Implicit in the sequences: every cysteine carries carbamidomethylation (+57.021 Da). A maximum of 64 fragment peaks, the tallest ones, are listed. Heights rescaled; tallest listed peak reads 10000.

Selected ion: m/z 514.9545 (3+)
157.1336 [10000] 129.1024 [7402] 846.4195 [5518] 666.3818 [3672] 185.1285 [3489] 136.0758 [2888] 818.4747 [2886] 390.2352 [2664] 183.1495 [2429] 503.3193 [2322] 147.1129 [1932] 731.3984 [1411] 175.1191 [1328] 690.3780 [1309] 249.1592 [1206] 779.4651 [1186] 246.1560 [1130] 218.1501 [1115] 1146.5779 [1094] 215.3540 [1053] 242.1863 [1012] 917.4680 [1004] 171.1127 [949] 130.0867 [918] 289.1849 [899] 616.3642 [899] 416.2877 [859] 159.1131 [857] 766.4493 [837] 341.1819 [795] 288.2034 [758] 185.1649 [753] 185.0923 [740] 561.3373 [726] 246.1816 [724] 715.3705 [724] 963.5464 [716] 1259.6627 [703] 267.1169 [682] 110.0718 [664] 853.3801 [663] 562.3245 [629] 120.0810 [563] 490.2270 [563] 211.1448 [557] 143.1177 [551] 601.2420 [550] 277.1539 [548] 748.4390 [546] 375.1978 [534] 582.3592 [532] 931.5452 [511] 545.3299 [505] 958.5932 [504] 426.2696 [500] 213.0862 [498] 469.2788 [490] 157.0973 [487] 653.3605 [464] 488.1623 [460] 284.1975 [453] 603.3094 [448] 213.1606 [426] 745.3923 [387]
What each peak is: 175.1191 = y1 | 246.1560 = y2 | 375.1978 = y3 | 490.2270 = y4 | 603.3094 = y5 | 731.3984 = y6 | 917.4680 = y8 | 1146.5779 = y10 | 1259.6627 = y11 | 185.1285 = b2 | 284.1975 = b3 | 666.3818 = b7-NH3 | 157.1336 = a2
Peptide candidates:
* IAVLTQGEKIDEAR (prob. 0.99)
Molecular formula: C66H115N19O23
Monoisotopic mass: 1541.8413 Da
Explained intensity: 31%
Cleavages seen: 10 of 13
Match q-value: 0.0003
Residues the ladder does not order: I1-A2, T5-Q6, G7-E8

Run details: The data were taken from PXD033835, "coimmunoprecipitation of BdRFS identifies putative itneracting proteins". The sample comes from Brachypodium distachyon. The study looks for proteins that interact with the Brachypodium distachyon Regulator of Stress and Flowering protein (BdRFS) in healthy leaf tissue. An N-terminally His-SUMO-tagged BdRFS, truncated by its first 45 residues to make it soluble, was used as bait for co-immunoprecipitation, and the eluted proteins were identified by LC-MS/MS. Proteolysis: trypsin. Acquisition instrument: Q Exactive HF. Processing: isotope clusters collapsed and converted to charge 1; other peaks left as measured.